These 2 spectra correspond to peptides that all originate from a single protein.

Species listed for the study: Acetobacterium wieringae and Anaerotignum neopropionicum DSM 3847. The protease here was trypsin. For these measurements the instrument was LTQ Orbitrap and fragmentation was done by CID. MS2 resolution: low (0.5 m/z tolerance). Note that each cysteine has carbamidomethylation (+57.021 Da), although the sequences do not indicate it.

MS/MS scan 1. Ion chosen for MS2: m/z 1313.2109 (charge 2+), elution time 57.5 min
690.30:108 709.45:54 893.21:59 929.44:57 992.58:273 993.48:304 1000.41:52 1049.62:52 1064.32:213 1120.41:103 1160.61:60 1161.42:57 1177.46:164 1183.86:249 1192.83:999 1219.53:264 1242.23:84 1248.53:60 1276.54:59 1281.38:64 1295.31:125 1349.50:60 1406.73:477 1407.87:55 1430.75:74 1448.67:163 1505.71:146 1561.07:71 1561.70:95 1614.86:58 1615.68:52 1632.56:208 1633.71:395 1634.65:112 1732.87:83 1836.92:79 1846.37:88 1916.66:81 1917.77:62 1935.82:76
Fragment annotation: 690.30 y7 | 993.48 y10 +GM(ox)V | 1064.32 y11 +A | 1177.46 y12 +L | 1248.53 y13 +A | 1349.50 y14 +T | 1406.73 y15 +G | 1505.71 y16 +V | 1633.71 y18 +GA | 1732.87 y19 +V | 1916.66 y21 +AL | 1192.83 y28 2+ | 1242.23 y29 2+ +V | 709.45 b10 | 893.21 b12 +AL | 992.58 b13 +V | 1120.41 b15 +GA | 1219.53 b16 +V | 1276.54 b17 +G | 1448.67 b19 +TA | 1561.70 b20 +L | 1632.56 b21 +A | 1836.92 b23 +GM(ox) | 1935.82 b24 +V | 1160.61 y12-NH3 | 1430.75 b19-H2O | 1614.86 b21-H2O | 1407.87 y15 13C | 1634.65 y18 13C
Peptide matches:
  AAVPGGGGAAALVGAVGTALAGM(ox)VGNLTTGK | firm, 99%

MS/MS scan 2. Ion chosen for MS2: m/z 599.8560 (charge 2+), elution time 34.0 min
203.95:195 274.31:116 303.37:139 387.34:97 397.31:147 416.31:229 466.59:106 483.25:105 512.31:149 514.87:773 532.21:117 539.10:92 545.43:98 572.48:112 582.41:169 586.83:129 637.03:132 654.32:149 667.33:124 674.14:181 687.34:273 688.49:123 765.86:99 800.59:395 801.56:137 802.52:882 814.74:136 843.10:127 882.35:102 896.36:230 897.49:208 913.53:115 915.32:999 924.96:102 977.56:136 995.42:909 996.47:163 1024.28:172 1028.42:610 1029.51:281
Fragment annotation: 203.95 y2 +GK | 416.31 y4 +LV | 545.43 y5 +E | 674.14 y6 +E | 802.52 y7 +Q | 915.32 y8 +L | 1028.42 y9 +L | 514.87 y9 2+ | 397.31 b4 | 654.32 b6 +QE | 896.36 b8 +EL | 995.42 b9 +V | 977.56 b9-H2O | 996.47 b9 13C | 1029.51 y9 13C
Peptide matches:
  AVLLQEELVGK | firm, 99%

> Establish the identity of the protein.
Cyclodeaminase/cyclohydrolase family protein (fchA, A0A1F2PCK9, Acetobacterium wieringae).

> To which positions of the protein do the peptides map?
AAVPGGGGAAALVGAVGTALAGMVGNLTTGK (29-59), AVLLQEELVGK (139-149).

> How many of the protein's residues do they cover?
They account for 42 of the protein's 219 residues (19%).